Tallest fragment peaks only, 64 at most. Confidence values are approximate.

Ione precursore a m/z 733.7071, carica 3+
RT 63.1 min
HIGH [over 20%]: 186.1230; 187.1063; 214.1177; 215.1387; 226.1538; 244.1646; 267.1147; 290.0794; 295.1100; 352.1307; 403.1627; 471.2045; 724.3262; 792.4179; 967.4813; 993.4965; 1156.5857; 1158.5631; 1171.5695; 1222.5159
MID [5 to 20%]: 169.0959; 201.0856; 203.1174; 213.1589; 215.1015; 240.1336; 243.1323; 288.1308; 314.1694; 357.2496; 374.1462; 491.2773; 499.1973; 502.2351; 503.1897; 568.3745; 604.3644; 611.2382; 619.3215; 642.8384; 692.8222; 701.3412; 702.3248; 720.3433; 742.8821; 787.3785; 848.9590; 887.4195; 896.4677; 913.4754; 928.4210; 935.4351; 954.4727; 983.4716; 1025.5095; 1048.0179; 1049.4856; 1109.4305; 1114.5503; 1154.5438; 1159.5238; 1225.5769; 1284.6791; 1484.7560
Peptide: NVC(cam)EIVAEKPYYEIGSSIK
Confidence: 0.99
Chemical formula: C98H155N23O32S
Theoretical neutral mass: 2198.0929 Da
Precursor mass error: +3.0 ppm
Explained intensity: 34%
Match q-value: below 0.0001
Source protein: Anamorsin homolog (A0A7M7G549)
Location: 180-198
Species: Nasonia vitripennis
Residues whose order the peaks leave open: N1-V2, A7-E8, P10-Y11, Y12-E13, G15-K19
Peak identities: a2 (186.1230); b2 (214.1177); b3 (374.1462); C(cam)EI internal (403.1627); y5 (491.2773); b4 (503.1897); y6 (604.3644); y11 2+ (642.8384); y13 2+ (742.8821); y14 2+ (792.4179); y15 2+ (848.9590); y8 (896.4677); y16 2+ (913.4754); y17 2+ (993.4965); b9-H2O (1025.5095); y10 (1156.5857); y11 (1284.6791); y13 (1484.7560)
Probably mixed in: M(ox)FGFPNHMMLPK, 2+, precursor 733.34. Ions: y2 (244.1646); b2 (295.1100); b3 (352.1307); y3 (357.2496); b4 (499.1973); y8 (967.4813); b9 (1109.4305); y9 (1114.5503); y10 (1171.5695); b10 (1222.5159)

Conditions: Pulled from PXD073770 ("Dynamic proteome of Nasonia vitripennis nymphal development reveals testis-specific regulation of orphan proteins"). The material is from Nasonia vitripennis. Proteins were cut into peptides with trypsin. Spectra were acquired on Q Exactive HF.